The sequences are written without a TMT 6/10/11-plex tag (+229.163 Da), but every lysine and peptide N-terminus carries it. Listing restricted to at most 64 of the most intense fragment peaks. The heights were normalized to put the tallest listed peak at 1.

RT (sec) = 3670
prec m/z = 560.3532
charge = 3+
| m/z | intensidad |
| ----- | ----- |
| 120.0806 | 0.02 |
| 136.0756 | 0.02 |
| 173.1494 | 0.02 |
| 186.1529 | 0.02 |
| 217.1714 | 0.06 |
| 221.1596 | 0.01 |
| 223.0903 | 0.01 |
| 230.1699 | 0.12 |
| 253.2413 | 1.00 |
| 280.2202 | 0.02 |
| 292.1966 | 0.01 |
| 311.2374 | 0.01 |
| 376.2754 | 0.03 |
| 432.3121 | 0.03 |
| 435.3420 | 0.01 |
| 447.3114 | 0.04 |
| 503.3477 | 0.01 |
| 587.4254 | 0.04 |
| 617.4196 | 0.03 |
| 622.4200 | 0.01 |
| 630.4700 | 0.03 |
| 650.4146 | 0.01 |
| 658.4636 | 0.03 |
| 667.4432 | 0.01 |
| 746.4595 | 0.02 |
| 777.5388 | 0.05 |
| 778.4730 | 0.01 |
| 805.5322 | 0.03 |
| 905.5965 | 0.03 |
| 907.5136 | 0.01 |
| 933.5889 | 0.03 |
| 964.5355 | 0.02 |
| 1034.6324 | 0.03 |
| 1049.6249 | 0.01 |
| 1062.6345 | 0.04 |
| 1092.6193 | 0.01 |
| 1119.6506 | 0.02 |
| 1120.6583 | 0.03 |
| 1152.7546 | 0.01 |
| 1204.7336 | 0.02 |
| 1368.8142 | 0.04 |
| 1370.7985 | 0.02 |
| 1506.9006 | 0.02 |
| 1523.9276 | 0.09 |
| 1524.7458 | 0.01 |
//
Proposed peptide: KAFQEGIAK, 99%
Mods: only the fixed ones
Calculated mass: 1678.0386 Da
Precursor error: -0.5 ppm
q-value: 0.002
Source protein: Tyrosine-protein kinase BAZ1B (BAZ1B, Q9UIG0)
Measured neutral mass: 1678.038 Da
Termini: one end was not made by the enzyme
Annotated peaks: {"y(1)+": 376.2754, "y(2)+": 447.3114, "y(4)+": 617.4196, "y(5)+": 746.4595, "y(8)+": 1092.6193, "b(1)+": 587.4254, "b(2)+": 658.4636, "b(3)+": 805.5322, "b(4)+": 933.5889, "b(5)+": 1062.6345, "b(6)+": 1119.6506, "a(2)+": 630.4700, "a(3)+": 777.5388, "a(4)+": 905.5965, "a(5)+": 1034.6324, "F immonium": 120.0806, "whole tag": 230.1699, "b(6)+ isotope": 1120.6583}

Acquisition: Source organism: Homo sapiens. Proteolytic enzyme: trypsin. Analysis was carried out on Orbitrap Exploris 480.